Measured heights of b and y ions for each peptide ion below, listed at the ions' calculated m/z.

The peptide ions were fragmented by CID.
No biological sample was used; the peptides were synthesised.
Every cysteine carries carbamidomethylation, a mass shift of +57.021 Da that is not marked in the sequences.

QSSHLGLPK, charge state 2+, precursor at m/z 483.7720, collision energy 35
147.11 | 71 y1
216.10 | 143 b2
244.17 | 999 y2
277.14 | 166 b5^2
303.13 | 48 b3
332.71 | 71 y6^2
357.25 | 119 y3
362.19 | 357 b7^2
376.23 | 214 y7^2
410.72 | 119 b8^2
414.27 | 547 y4
419.74 | 190 y8^2
440.19 | 238 b4
527.36 | 238 y5
553.27 | 119 b5
610.29 | 95 b6
664.41 | 119 y6
723.38 | 642 b7
751.45 | 380 y7
820.43 | 166 b8
838.48 | 119 y8

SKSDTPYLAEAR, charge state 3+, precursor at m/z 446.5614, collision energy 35
175.12 | 90 y1
216.13 | 40 b2
223.62 | 120 y4^2
246.16 | 999 y2
260.12 | 10 b5^2
280.16 | 330 y5^2
308.65 | 100 b6^2
375.20 | 470 y3
390.18 | 340 b7^2
410.22 | 260 y7^2
418.19 | 30 b4
460.75 | 30 y8^2
482.24 | 380 b9^2
519.24 | 160 b5
546.76 | 60 b10^2
559.32 | 490 y5
561.77 | 40 y10^2
582.28 | 40 b11^2
616.29 | 90 b6
722.38 | 50 y6
779.36 | 300 b7
892.44 | 60 b8

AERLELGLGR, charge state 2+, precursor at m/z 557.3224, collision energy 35
175.12 | 60 y1
201.09 | 30 b2
232.14 | 40 y2
322.69 | 10 y6^2
345.22 | 30 y3
357.19 | 140 b3
385.21 | 40 b7^2
402.25 | 180 y4
457.28 | 999 y8^2
470.27 | 40 b4
515.33 | 549 y5
521.80 | 50 y9^2
599.31 | 360 b5
644.37 | 220 y6
712.40 | 110 b6
757.46 | 370 y7
769.42 | 90 b7
882.50 | 180 b8
939.53 | 170 b9

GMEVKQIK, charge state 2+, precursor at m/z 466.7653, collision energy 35
147.11 | 122 y1
189.07 | 296 b2
258.68 | 20 y4^2
260.20 | 92 y2
308.21 | 71 y5^2
318.11 | 326 b3
372.73 | 235 y6^2
388.26 | 163 y3
393.71 | 92 b7^2
417.18 | 398 b4
438.25 | 999 y7^2
516.35 | 500 y4
545.28 | 41 b5
615.42 | 693 y5
673.33 | 133 b6
744.46 | 714 y6
786.42 | 428 b7

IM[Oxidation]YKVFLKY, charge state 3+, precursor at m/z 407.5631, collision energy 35
182.08 | 110 y1
261.13 | 130 b2
276.65 | 50 b4^2
285.67 | 120 y4^2
310.18 | 90 y2
326.18 | 120 b5^2
335.20 | 80 y5^2
399.71 | 90 b6^2
423.26 | 180 y3
424.19 | 90 b3
456.26 | 10 b7^2
480.78 | 989 y7^2
520.30 | 60 b8^2
552.29 | 80 b4
554.30 | 999 y8^2
570.33 | 310 y4
651.35 | 70 b5
669.40 | 120 y5
797.49 | 20 y6
798.42 | 80 b6
911.51 | 40 b7

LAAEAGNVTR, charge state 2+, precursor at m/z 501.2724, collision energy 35
175.12 | 60 y1
185.13 | 310 b2
256.17 | 160 b3
276.17 | 210 y2
309.17 | 20 y6^2
373.69 | 20 y7^2
375.24 | 100 y3
385.21 | 290 b4
409.21 | 430 y8^2
444.73 | 80 y9^2
456.25 | 480 b5
489.28 | 250 y4
513.27 | 40 b6
546.30 | 999 y5
617.34 | 879 y6
627.31 | 30 b7
726.38 | 100 b8
746.38 | 370 y7
817.42 | 869 y8
827.43 | 60 b9
888.45 | 90 y9